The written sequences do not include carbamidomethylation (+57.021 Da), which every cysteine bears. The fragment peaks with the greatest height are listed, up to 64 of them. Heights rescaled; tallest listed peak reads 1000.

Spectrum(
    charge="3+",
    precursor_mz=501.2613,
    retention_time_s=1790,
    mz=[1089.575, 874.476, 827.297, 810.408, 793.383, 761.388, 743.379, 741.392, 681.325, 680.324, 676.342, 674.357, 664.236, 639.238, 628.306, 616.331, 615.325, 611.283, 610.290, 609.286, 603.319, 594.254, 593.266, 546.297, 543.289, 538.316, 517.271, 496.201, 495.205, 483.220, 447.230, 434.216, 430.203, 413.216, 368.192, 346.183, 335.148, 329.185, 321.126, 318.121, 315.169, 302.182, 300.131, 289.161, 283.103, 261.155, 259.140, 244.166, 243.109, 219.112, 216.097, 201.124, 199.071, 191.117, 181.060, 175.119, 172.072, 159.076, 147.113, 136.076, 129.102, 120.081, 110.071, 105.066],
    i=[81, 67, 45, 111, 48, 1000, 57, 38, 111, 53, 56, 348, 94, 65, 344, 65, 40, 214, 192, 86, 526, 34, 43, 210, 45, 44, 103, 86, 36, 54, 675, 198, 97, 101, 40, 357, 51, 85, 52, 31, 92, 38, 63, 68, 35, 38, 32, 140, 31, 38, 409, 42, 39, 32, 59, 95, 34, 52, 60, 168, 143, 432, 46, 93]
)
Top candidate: SQIGNQISAGVTGGGR (confidence 99%)
Modifications: none
Chemical formula: C60H104N22O23
Calculated mass: 1500.7645 Da
Error: -1.6 ppm
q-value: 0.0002
Protein match: acetyl-CoA C-acyltransferase (SMACR_03432, A0A8S8ZM99)
Protein's organism: Sordaria macrospora
Measured neutral mass: 1500.762 Da
Peptide ends: one end was not made by the enzyme
Order taken from the database: S1-Q2, G4-Q6
Matched peaks: 761.39 is y9 | 447.23 is y5 | 603.32 is y7 | 216.10 is b2 | 346.18 is y4 | 674.36 is y8 | 628.31 is b6 | 611.28 is b6-17 | 546.30 is y6 | 610.29 is b6-18 | 810.41 is b8-18 | 413.22 is internal-QIGN | 430.20 is y5-17 | 175.12 is y1 | 329.19 is b3 | 289.16 is y3 | 874.48 is y10 | 300.13 is internal-GNQ | 743.38 is y9-18 | 483.22 is b5-17 | 159.08 is internal-SA | 201.12 is internal-IS | 368.19 is b4-18 | 199.07 is b2-17 | 741.39 is b7 | 172.07 is internal-GN | 243.11 is internal-NQ

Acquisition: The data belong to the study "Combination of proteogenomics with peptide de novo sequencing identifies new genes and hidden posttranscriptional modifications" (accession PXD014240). The analysed material came from Sordaria macrospora. The sample: strain: R19027 (wild type); genotype: wild type; genome: PRJNA391581; material: mycelium; time: 7 days; medium: BMM liquid medium; method: trypsin digestion, pH 8. Protease used: trypsin.